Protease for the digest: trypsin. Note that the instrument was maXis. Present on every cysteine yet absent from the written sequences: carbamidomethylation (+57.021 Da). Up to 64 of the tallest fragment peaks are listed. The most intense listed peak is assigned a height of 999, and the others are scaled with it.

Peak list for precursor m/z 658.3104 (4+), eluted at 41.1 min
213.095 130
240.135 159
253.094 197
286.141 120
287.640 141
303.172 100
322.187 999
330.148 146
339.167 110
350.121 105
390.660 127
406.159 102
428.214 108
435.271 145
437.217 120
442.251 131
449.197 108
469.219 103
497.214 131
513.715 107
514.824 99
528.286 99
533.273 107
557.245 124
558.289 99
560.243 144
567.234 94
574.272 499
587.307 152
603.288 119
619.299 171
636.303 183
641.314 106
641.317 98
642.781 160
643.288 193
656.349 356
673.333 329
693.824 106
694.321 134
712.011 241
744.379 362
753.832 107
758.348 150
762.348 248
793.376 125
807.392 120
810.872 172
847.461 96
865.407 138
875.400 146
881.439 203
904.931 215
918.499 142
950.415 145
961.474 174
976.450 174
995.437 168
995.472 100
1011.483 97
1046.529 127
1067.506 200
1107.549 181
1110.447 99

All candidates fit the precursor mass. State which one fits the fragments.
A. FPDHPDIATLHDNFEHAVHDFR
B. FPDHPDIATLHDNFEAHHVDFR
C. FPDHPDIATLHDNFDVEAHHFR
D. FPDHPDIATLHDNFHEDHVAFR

Candidate A. Matched ions (b and y): 19 for A, 16 for B, 12 for C and 14 for D.

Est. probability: 0.99
Identified fragments: 253.09 internal DH, 287.64 y(4) 2+, 322.19 y(2), 437.22 y(3), 469.22 a(4), 497.21 b(4), 557.25 y(4)-NH3, 574.27 y(4), 636.30 y(10) 2+, 641.31 y(16) 3+, 673.33 y(5), 693.82 y(11) 2+, 694.32 y(11) 2+ isotope, 712.01 y(18) 3+, 744.38 y(6), 753.83 y(12)-NH3 2+, 762.35 y(12) 2+, 810.87 b(14) 2+, 875.40 b(15) 2+, 881.44 y(7), 904.93 y(15) 2+, 961.47 y(16) 2+, 976.45 b(9)-H2O, 1067.51 y(18) 2+, 1107.55 b(10)